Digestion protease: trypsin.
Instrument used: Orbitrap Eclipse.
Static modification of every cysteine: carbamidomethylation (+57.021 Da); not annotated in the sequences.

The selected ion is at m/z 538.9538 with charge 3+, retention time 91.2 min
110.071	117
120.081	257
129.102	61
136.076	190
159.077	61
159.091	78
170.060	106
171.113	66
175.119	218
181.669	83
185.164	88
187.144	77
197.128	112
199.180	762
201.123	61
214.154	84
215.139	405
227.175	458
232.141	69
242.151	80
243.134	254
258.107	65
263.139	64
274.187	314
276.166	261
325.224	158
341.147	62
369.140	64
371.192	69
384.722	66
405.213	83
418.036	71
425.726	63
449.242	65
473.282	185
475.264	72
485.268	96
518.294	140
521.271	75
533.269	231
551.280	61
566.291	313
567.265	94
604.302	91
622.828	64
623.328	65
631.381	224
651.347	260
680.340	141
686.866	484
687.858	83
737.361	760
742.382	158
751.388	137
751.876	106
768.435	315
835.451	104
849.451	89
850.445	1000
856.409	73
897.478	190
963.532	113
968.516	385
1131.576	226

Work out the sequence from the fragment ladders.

Precursor m/z 538.9538 at 3+ works out to 1613.840 Da neutral mass.

y ladder, starting at 19.018 for water plus a proton, read from the C-terminus:
y1 175.119: +156.101 = R
y2 276.166: +101.047 = T
y3 405.213: +129.047 = E
y4 518.294: +113.081 = L/I
y5 631.381: +113.087 = L/I
y6 768.435: +137.054 = H
y7 897.478: +129.043 = E
y8 968.516: +71.038 = A
y9 1131.576: +163.060 = Y
Remainder from the last y ion to MH+: 483.27 = a gap, left open

Start at 1.007 (a proton) and follow the b series from the N-terminus:
b2 243.134: +242.127 = a gap consistent with E + L/I, or K + N
b ion 371.192: +128.058 = a gap consistent with Q, or A + G

The complement of y 1131.576 lies 113.09 from b 371.192: L/I

From these steps alone: [242.127][128.058]LYAEHLLETR. Mass does not tell L from I, so L stands for either.

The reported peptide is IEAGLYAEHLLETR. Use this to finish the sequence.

IE weighs 242.127, for the gap of 242.127.
AG weighs 128.059, for the gap of 128.058.
The peptide's calculated mass is 1613.841 Da.

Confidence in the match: 99%
Peak labels: y1+ +R at 175.119, y2+ +T at 276.166, y3+ +E at 405.213, y4+ +L at 518.294, y5+ +L at 631.381, y6+ +H at 768.435, y6++ at 384.722, y7+ +E at 897.478, y7++ at 449.242, y8+ +A at 968.516, y9+ +Y at 1131.576, y9++ at 566.291, y10++ +L at 622.828, y11++ +G at 651.347, y12++ +A at 686.866, y13++ +E at 751.388, b2+ +IE at 243.134, b4+ +AG at 371.192, y13-H2O++ at 742.382, a2+ at 215.139, internal GL at 171.113, internal AGL at 242.151, internal EAG at 258.107, H immonium at 110.071, Y immonium at 136.076, y10++ M+1 at 623.328
Likely interfering peptide: LLLGFGSDVR, charge 2, m/z 538.81; its peaks: b2+ at 227.175, y2+ at 274.187, y5+ at 533.269, y6+ at 680.340, y7+ at 737.361, y8+ at 850.445